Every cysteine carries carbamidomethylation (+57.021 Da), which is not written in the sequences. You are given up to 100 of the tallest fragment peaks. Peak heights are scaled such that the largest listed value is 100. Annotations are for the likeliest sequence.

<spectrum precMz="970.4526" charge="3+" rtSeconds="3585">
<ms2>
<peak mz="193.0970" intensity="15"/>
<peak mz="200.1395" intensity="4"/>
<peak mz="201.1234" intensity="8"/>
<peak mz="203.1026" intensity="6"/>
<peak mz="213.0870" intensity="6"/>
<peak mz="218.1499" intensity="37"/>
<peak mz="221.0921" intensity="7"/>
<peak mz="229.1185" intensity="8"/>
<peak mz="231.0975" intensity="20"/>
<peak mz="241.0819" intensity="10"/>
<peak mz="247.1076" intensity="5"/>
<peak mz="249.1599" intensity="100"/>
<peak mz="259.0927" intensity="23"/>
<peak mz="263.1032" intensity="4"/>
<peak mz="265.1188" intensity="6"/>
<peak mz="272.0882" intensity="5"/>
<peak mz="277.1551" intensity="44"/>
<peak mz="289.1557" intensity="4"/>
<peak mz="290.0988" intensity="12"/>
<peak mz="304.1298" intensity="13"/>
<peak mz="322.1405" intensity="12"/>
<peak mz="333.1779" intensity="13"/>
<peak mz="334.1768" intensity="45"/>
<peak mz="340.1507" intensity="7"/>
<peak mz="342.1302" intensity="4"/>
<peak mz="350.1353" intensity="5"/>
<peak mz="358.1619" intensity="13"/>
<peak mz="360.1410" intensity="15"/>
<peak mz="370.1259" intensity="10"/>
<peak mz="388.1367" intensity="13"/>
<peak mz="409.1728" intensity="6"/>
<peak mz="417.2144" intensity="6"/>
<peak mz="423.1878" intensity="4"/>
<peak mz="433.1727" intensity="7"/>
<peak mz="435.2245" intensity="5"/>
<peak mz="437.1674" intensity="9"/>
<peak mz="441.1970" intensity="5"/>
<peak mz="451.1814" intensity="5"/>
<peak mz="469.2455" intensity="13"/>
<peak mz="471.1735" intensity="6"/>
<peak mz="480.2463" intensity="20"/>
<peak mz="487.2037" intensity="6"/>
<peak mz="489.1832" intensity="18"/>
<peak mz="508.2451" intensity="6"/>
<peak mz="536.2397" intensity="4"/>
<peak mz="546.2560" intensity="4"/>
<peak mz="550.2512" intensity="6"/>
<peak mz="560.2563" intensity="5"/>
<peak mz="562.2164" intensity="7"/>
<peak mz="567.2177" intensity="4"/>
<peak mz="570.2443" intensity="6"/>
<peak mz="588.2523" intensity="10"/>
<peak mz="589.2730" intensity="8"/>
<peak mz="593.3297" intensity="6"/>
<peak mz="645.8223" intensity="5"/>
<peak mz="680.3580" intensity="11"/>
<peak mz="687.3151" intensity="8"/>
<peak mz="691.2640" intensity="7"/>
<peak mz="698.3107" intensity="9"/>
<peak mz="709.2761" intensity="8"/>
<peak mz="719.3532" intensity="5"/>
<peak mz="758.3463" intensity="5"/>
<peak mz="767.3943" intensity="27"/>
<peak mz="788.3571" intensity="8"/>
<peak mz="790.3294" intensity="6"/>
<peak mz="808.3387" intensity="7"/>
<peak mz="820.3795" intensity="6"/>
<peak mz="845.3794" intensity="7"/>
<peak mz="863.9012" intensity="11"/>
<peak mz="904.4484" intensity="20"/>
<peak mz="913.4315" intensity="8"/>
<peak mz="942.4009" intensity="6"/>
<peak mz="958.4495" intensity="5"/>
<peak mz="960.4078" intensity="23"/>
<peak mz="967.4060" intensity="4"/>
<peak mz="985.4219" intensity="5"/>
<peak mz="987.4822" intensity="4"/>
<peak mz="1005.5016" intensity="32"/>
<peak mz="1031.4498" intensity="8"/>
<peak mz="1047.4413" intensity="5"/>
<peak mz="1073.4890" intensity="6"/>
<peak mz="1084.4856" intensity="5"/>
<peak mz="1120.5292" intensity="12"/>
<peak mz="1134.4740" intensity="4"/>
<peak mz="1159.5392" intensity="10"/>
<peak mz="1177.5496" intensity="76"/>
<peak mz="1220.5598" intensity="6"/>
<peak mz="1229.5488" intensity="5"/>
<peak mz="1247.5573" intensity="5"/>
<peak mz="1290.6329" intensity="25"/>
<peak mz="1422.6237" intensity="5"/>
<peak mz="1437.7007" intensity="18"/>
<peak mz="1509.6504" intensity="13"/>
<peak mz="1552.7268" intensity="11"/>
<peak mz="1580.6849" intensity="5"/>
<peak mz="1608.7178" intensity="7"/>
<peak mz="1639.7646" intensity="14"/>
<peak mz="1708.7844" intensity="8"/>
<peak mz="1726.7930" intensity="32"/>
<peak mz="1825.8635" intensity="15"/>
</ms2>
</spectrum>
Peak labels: 218.1499: y2 | 333.1779: y3 | 480.2463: y4 | 593.3297: y5 | 680.3580: y6 | 767.3943: y7 | 904.4484: y8 | 1005.5016: y9 | 1120.5292: y10 | 1177.5496: y11 | 589.2730: y11^2 | 1290.6329: y12 | 645.8223: y12^2 | 1437.7007: y13 | 719.3532: y13^2 | 1552.7268: y14 | 1639.7646: y15 | 820.3795: y15^2 | 1726.7930: y16 | 863.9012: y16^2 | 1825.8635: y17 | 913.4315: y17^2 | 277.1551: b2 | 334.1768: b3 | 985.4219: b8 | 1084.4856: b9 | 200.1395: y2-18 | 201.1234: y2-17 | 987.4822: y9-18 | 1159.5392: y11-18 | 1708.7844: y16-18 | 967.4060: b8-18 | 249.1599: a2 | 193.0970: int GY-28 | 203.1026: int TE-28 | 213.0870: int TE-18 | 221.0921: int GY | 229.1185: int EV | 231.0975: int TE | 241.0819: int EE-18 | 247.1076: int YT-18 | 259.0927: int EE | 263.1032: int DF | 265.1188: int YT | 272.0882: int SSD-18 | 290.0988: int SSD | 304.1298: int GYT-18 | 322.1405: int GYT | 340.1507: int EEV-18 | 342.1302: int TEE-18 | 350.1353: int SDF | 358.1619: int EEV | 360.1410: int TEE | 370.1259: int EEE-18 | 388.1367: int EEE | 435.2245: int LGYT | 437.1674: int SSDF | 451.1814: int GYTE | 487.2037: int EEEV | 489.1832: int TEEE
Plausible peptides:
1. YLGYTEEEVVSSDFIGDTHSSIFDAK (confidence 0.98)
PTMs: none | Elemental formula: C130H189N29O47 | Mass error: +2.4 ppm | Cleavages seen: 19 of 25 | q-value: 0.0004 | Precursor neutral mass: 2908.336 Da | Residues the ladder does not order: Y1-L2, Y4-E8, A25-K26

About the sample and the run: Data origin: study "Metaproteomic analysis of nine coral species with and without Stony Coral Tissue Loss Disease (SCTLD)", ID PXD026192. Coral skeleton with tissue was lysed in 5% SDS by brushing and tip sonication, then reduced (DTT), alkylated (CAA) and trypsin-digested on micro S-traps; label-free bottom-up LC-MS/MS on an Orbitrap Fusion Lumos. Recorded for this sample: organism: Meandrina meandrites; material: coral nubbin (tissue with skeleton). Digestion: trypsin. Data were collected on Orbitrap Fusion Lumos.